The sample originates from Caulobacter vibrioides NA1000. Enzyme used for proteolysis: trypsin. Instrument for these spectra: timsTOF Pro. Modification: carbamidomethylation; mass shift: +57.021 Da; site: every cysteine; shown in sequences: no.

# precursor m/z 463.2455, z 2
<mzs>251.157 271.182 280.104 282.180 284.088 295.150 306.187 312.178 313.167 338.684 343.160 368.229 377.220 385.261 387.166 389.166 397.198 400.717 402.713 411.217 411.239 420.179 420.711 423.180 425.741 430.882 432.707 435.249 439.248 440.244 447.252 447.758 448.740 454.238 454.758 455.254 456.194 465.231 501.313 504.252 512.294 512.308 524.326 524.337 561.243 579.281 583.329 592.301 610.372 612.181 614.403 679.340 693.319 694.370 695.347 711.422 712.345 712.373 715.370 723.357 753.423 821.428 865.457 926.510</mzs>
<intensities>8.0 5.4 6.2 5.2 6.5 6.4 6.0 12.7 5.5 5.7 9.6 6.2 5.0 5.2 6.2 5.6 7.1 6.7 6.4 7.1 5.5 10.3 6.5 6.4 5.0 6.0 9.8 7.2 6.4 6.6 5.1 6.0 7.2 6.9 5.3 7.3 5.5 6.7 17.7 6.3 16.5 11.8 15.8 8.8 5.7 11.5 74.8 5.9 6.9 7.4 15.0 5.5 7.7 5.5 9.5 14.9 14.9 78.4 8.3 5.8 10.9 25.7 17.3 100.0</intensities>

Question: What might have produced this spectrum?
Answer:
* NVEATVHR, 99%

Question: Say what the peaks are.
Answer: 295.150 [y(2)-NH3+], 312.178 [y(2)+], 343.160 [b(3)+], 454.238 [p-H2O++], 512.294 [y(4)+], 583.329 [y(5)+], 695.347 [y(6)-NH3+], 712.373 [y(6)+]

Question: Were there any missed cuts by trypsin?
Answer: Zero missed sites.

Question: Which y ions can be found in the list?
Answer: y2, y4, y5 and y6.